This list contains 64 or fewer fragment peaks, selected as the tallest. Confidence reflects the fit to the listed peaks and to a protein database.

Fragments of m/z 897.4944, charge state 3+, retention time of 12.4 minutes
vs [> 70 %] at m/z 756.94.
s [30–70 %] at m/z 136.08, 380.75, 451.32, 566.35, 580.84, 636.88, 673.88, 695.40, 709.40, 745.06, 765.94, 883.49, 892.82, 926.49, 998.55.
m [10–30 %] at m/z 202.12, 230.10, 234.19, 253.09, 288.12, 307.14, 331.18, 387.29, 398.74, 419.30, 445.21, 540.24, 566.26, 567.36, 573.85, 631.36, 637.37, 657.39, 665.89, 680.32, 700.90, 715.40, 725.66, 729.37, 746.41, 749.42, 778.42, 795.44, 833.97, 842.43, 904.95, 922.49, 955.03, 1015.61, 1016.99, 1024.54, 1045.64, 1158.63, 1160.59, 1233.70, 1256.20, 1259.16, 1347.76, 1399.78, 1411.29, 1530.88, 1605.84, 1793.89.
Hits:
#1 (tmtpro)-RDLVLSGDLGSLYAMTQDK(tmtpro), very strong
Modified residues: a TMTpro tag on the N-terminus and a TMTpro tag on K19
Molecular formula: C105[13C]14H198N26[15N]4O37S
Error: +0.3 ppm
Explained intensity: 37%
Protein: Plexin-B2 (PLXNB2, O15031)
Protein's organism: Homo sapiens
Precursor neutral mass: 2689.461 Da
Order not shown by the fragments: R1-G7, Y13-A14, T16-Q17
Peak identities:
Y immonium: 136.08
y1: 451.32
y2: 566.35
b8++: 580.84
b9++: 637.37
b10-NH3++: 657.39
b10++: 665.89
b11-NH3++: 700.90
b11++: 709.40
b12-H2O++: 756.94
b12++: 765.94
y4-NH3: 778.42
y4: 795.44
y5: 926.49
b7: 1045.64
y7: 1160.59
b11-H2O: 1399.78
b12: 1530.88

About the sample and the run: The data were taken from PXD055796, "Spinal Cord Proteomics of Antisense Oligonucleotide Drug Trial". Taxon: Homo sapiens. Recorded for this sample: run type: fraction series; material: spinal cord tissue; extract: high-pH reversed-phase peptide fraction; fraction: 06. Digestion: trypsin. Instrument: Orbitrap Astral; fragmentation: HCD.